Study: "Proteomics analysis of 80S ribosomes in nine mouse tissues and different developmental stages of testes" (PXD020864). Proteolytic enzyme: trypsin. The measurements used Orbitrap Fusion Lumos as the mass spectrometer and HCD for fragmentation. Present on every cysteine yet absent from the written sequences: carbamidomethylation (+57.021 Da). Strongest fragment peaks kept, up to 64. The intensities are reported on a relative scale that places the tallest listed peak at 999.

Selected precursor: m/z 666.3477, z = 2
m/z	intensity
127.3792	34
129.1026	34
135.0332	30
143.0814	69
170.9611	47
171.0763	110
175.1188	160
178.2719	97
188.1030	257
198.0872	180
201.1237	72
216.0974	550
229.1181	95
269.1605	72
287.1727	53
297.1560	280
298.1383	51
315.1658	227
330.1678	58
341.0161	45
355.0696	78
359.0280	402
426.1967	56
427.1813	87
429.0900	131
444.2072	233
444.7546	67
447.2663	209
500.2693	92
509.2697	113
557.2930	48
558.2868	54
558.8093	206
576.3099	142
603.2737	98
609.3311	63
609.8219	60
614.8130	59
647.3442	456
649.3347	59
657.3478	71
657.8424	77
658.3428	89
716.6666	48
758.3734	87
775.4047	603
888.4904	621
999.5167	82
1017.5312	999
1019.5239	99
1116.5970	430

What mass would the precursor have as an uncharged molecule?
(m/z − 1.00728) × 2 = 1330.681 Da.

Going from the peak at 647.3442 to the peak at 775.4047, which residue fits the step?
The gap is 128.0605, which matches glutamine (Q), residue mass 128.0586.

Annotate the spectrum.
y_1 at 175.1188, y_4 at 447.2663, y_5 at 576.3099, y_6 at 647.3442, y_7 at 775.4047, y_8 at 888.4904, y_9 at 1017.5312, y_9^2+ at 509.2697, y_10 at 1116.5970, y_10^2+ at 558.8093, y_11^2+ at 609.3311, b_2 at 216.0974, b_3 at 315.1658, b_4 at 444.2072, b_5 at 557.2930, y_7-17 at 758.3734, y_9-18 at 999.5167, y_9-18^2+ at 500.2693, b_2-18 at 198.0872, b_3-18 at 297.1560, b_3-17 at 298.1383, b_4-18 at 426.1967, b_4-17 at 427.1813, a_2 at 188.1030, a_3 at 287.1727, p-18^2+ at 657.3478, p-17^2+ at 657.8424, internal-TV at 201.1237, internal-VE at 229.1181, internal-TVE at 330.1678, p-17^2+ 13C at 658.3428

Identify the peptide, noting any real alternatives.
* NTVELQAESGKR | 0.99

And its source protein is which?
Protein phosphatase 1G (Ppm1g, Q61074), residues 506 to 517.

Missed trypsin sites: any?
Count: 1. Location: after K11.

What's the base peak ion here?
That's y_9 at m/z 1017.5312, in other words the last 9 residues (ELQAESGKR), charge 1+.

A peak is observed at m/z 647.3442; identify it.
What appears at m/z 647.3442 is y_6, namely the last 6 residues (AESGKR), charge 1+.